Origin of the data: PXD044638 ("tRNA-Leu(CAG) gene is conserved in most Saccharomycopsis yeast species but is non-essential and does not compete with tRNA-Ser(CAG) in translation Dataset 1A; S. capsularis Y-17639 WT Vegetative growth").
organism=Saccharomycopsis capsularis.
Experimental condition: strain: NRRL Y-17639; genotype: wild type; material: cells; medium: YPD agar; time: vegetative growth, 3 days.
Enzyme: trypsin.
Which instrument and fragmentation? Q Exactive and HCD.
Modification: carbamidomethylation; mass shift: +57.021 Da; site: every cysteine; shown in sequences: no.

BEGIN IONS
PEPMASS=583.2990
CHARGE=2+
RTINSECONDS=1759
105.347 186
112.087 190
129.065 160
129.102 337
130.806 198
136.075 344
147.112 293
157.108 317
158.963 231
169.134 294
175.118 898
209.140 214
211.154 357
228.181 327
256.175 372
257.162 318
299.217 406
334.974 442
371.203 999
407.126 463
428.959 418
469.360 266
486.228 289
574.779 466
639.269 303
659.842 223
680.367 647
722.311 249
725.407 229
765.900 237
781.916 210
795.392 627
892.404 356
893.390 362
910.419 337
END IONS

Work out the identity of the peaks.
y1 at 175.118; y6 at 680.367; y7 at 795.392; y8 at 910.419; b2 at 256.175; b3 at 371.203; b4 at 486.228; b8 at 892.404; y1-H2O at 157.108; y2-NH3 at 257.162; y8-NH3 at 893.390; a2 at 228.181; precursor-NH3 2+ at 574.779; imm. R-NH3 at 112.087; imm. Y at 136.075

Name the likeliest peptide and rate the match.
{"RVN(deam)DYATAVR": "almost certain"}